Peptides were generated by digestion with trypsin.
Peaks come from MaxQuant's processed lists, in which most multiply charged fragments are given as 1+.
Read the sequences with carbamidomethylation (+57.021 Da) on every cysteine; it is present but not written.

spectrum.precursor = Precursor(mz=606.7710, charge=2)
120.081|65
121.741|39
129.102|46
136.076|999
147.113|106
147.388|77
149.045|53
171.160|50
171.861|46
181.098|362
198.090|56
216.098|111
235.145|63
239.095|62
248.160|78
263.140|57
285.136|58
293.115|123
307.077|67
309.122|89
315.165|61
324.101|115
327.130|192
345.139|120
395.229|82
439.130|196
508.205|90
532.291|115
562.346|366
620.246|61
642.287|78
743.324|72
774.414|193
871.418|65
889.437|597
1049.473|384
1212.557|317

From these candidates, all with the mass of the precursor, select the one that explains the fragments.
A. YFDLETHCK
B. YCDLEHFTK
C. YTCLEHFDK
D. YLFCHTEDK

The answer is B, YCDLEHFTK. Match counts for b and y ions: 2 for A, 9 for B, 2 for C and 2 for D.

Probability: 99%
Annotated peaks: 136.08 -> immonium Y, 889.44 -> y7, 1049.47 -> y8, 439.13 -> b3, 774.41 -> y6, 324.10 -> b2, 532.29 -> y4, 147.11 -> y1, 395.23 -> y3, 248.16 -> y2, 120.08 -> immonium F, 285.14 -> int HF, 129.10 -> y1-H2O